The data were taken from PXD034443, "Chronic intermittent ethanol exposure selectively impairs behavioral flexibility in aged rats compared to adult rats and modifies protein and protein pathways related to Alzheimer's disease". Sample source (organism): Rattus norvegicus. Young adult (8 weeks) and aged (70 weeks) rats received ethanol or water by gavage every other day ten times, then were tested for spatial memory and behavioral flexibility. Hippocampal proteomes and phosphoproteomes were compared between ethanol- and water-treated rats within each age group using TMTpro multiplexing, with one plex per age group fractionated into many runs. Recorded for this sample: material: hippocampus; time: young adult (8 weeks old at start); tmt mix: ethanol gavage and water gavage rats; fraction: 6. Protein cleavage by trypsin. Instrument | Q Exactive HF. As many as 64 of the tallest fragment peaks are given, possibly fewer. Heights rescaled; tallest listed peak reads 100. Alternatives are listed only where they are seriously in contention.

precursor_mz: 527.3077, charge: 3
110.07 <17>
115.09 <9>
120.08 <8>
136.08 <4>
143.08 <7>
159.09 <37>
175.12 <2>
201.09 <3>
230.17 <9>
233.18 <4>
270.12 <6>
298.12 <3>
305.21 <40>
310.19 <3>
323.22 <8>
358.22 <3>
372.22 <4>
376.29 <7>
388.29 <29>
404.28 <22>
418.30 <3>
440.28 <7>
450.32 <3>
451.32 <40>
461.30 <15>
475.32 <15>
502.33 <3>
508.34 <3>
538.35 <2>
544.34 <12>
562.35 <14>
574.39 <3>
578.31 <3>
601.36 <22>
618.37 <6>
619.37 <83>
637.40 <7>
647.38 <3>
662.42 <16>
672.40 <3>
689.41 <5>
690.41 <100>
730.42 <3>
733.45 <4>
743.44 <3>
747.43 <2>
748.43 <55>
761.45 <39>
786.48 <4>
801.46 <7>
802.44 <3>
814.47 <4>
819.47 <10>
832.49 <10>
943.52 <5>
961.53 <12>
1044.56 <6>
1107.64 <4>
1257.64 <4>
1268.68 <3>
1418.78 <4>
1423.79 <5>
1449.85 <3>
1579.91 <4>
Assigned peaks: 451.32 is y1 +K[TMTpro], 637.40 is y2 +W, 748.43 is y3 +E[Dehydrated], 819.47 is y4 +A, 404.28 is b1 +[TMTpro]-V, 475.32 is b2 +A, 562.35 is b3 +S, 619.37 is b4 +G, 690.41 is b5 +A, 761.45 is b6 +A, 832.49 is b7 +A, 943.52 is b8 +E[Dehydrated], 730.42 is y3-H2O, 801.46 is y4-H2O, 802.44 is y4-NH3, 544.34 is b3-H2O, 601.36 is b4-H2O, 672.40 is b5-H2O, 743.44 is b6-H2O, 814.47 is b7-H2O, 376.29 is a1, 662.42 is a5, 733.45 is a6, 1579.91 is precursor, 115.09 is int. AA-CO, 143.08 is int. AA, 270.12 is int. E[Dehydrated]W-CO, 298.12 is int. E[Dehydrated]W, 159.09 is imm. W, 305.21 is whole tag
Sequences that fit:
1. [TMTpro]-VASGAAAE[Dehydrated]WK[TMTpro] (0.90)
Modified residues: a TMTpro tag on the N-terminus, dehydration on E8 and a TMTpro tag on K10
Chemical formula: C60[13C]14H116N14[15N]4O19
Precursor error: -0.2 ppm
Explained intensity: 75%
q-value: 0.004
Organism: Rattus norvegicus
Stretches of unproven order: none